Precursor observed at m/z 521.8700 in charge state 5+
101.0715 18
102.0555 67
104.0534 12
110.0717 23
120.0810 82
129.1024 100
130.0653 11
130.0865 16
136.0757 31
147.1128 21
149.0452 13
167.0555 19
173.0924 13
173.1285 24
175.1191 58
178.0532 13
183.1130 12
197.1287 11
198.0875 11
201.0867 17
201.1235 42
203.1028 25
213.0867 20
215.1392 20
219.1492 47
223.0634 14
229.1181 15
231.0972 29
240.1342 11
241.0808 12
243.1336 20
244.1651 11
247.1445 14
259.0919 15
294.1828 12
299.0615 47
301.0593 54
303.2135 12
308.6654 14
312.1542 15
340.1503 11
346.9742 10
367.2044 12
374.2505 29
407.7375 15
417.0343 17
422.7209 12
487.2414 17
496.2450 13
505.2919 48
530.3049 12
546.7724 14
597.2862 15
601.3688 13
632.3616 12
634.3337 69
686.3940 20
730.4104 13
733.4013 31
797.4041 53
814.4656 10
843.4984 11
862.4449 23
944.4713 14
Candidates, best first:
1) QSLEEQKKLEGELTEEVEMAKR at M+1 (0.90)
Modified residues: none | Chemical formula: C109H186N30O41S | Calculated mass: 2603.3112 Da | Matched intensity: 31% | Bonds covered: 9 of 21 | Protein: Structural maintenance of chromosomes protein 1A (SMC1A, Q14683) | Protein positions: 447-468 | Species: Homo sapiens | Precursor neutral mass: 2604.314 Da (M+1 peak) | Order taken from the database: Q1-L13
Assigned peaks:
101.0715 18 a1
102.0555 67 imm(E)
104.0534 12 imm(M)
110.0717 23 n/a
120.0810 82 n/a
129.1024 100 n/a
130.0653 11 n/a
130.0865 16 n/a
136.0757 31 n/a
147.1128 21 n/a
149.0452 13 n/a
167.0555 19 n/a
173.0924 13 n/a
173.1285 24 n/a
175.1191 58 y1
178.0532 13 n/a
183.1130 12 n/a
197.1287 11 n/a
198.0875 11 b2-H2O
201.0867 17 n/a
201.1235 42 n/a
203.1028 25 n/a
213.0867 20 n/a
215.1392 20 n/a
219.1492 47 n/a
223.0634 14 n/a
229.1181 15 n/a
231.0972 29 n/a
240.1342 11 n/a
241.0808 12 n/a
243.1336 20 n/a
244.1651 11 n/a
247.1445 14 n/a
259.0919 15 n/a
294.1828 12 n/a
299.0615 47 n/a
301.0593 54 n/a
303.2135 12 y2
308.6654 14 y5-H2O++
312.1542 15 b3-NH3
340.1503 11 n/a
346.9742 10 n/a
367.2044 12 y6++
374.2505 29 y3
407.7375 15 n/a
417.0343 17 n/a
422.7209 12 y7-H2O++
487.2414 17 y8-H2O++
496.2450 13 y8++
505.2919 48 y4
530.3049 12 n/a
546.7724 14 y9++
597.2862 15 n/a
601.3688 13 n/a
632.3616 12 n/a
634.3337 69 y5
686.3940 20 n/a
730.4104 13 n/a
733.4013 31 y6
797.4041 53 n/a
814.4656 10 n/a
843.4984 11 n/a
862.4449 23 y7
944.4713 14 n/a

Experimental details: Derived from Homo sapiens. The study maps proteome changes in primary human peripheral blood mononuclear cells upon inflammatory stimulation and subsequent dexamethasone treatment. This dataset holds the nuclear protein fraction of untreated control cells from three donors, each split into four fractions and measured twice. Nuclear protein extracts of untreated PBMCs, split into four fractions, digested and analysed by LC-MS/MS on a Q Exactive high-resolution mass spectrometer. Conditions of this sample: material: peripheral blood mononuclear cells; treatment: untreated control; extract: nuclear proteins; method: Q Exactive LC-MS/MS. Digestion: trypsin. Fragmentation | HCD.